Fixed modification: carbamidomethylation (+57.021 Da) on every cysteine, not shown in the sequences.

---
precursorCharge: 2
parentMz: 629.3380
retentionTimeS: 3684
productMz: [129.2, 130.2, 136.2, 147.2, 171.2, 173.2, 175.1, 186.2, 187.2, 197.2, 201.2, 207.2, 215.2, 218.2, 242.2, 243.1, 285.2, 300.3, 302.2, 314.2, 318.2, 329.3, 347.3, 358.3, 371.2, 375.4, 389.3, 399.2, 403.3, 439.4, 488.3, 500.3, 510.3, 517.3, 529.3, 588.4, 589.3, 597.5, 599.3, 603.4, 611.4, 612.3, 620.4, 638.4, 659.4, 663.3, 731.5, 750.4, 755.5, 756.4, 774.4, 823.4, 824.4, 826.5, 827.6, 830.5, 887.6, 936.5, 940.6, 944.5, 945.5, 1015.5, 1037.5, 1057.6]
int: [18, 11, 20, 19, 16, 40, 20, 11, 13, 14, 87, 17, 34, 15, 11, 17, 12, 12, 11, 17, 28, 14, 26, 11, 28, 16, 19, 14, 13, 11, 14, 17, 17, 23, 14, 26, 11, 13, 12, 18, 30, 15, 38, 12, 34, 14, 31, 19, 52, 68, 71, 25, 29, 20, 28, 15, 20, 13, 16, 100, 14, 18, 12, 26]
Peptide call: AEIGLDAAGIEAK - 50%; else AELGLDAAGIEAK - 50%
I/L variants: identical fragment masses.
Assignments (best match): 129.2: y1-H2O, 147.2: y1, 173.2: a2, 201.2: b2, 218.2: y2, 314.2: b3, 347.3: y3, 371.2: b4, 500.3: y5-NH3, 517.3: y5, 529.3: y11++, 588.4: y6, 589.3: y6 isotope, 599.3: b6, 620.4: precursor-H2O++, 659.4: y7, 774.4: y8, 887.6: y9, 944.5: y10, 945.5: y10 isotope, 1057.6: y11

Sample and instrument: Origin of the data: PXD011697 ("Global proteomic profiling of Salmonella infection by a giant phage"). Digestion protease: trypsin. Instrument used: Orbitrap Fusion Lumos. Fragment masses are of low resolution, good to about 0.5 m/z.